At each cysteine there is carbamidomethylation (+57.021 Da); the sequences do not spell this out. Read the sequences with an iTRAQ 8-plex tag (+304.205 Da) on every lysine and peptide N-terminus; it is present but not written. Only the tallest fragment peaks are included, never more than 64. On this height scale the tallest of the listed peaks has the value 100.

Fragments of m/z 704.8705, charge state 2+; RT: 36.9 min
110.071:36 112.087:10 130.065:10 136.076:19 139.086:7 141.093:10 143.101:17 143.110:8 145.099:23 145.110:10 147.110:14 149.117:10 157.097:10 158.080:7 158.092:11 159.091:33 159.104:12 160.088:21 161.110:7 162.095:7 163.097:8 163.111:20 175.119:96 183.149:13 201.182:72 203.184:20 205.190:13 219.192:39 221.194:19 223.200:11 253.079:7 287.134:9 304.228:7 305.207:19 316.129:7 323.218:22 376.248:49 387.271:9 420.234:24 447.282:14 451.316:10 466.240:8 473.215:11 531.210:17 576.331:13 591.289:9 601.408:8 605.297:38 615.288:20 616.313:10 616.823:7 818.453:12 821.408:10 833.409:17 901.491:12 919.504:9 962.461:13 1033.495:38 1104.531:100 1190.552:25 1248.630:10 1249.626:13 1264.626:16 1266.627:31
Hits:
1) AAEELTWER (prob. 99%)
Modifications: only the fixed ones | Molecular formula: C55[13C]7H97N16[15N]O20 | Error: -2.6 ppm | Backbone bonds with an ion: 6 of 8 | Order not shown by the fragments: E4-L5, W7-E8
Assigned peaks:
- y1+, 175.119
- b1+, 376.248
- y8+, 1033.495
- immonium W, 159.091
- y6+, 833.409
- b2+, 447.282
- y7+, 962.461
- b3+, 576.331
- b6-H2O+, 901.491
- b5+, 818.453
- y3-NH3+, 473.215
- y1-NH3+, 158.092
- immonium R-NH3, 112.087
- b6+, 919.504
- y2-NH3+, 287.134
- y4+, 591.289

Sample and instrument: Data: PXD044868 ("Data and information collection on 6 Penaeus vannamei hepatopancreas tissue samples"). This one is from Penaeus vannamei. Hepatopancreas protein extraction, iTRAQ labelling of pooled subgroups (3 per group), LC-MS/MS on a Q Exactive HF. The peptides come from proteins digested with trypsin. Mass spectrometer used: Q Exactive HF.